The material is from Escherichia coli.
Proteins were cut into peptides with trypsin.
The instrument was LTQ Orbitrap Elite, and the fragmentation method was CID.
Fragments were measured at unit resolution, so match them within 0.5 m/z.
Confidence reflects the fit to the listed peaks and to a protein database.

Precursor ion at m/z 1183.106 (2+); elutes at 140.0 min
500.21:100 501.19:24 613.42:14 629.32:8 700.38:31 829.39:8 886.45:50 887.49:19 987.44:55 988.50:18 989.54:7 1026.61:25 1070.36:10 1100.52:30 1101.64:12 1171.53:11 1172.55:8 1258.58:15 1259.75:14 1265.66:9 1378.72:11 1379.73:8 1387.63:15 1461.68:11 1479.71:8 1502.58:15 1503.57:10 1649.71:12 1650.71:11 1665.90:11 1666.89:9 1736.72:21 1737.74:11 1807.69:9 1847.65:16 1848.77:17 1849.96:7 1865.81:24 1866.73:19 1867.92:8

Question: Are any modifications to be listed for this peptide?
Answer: No, none.

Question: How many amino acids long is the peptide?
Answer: Length: 22 residues.

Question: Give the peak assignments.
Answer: 500.21 [y4] | 501.19 [y4 iso1] | 613.42 [y5] | 629.32 [b6] | 700.38 [y6] | 829.39 [y7] | 886.45 [y8] | 887.49 [y8 iso1] | 987.44 [y9] | 988.50 [y9 iso1] | 1026.61 [y19++] | 1100.52 [y10] | 1101.64 [y10 iso1] | 1171.53 [y11] | 1172.55 [y11 iso1] | 1258.58 [y12] | 1259.75 [y12 iso1] | 1265.66 [b12] | 1378.72 [b13] | 1379.73 [b13 iso1] | 1387.63 [y13] | 1461.68 [b14-H2O] | 1479.71 [b14] | 1502.58 [y14] | 1503.57 [y14 iso1] | 1649.71 [y15] | 1650.71 [y15 iso1] | 1736.72 [y16] | 1737.74 [y16 iso1] | 1807.69 [y17] | 1865.81 [b18] | 1866.73 [b18 iso1]

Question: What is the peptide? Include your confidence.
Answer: LLSPFASFDESALTGESIPVER
Estimated confidence: 99%
Other contenders: none close

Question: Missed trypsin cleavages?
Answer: Zero.

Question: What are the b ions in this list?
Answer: b6, b12, b13, b14 and b18.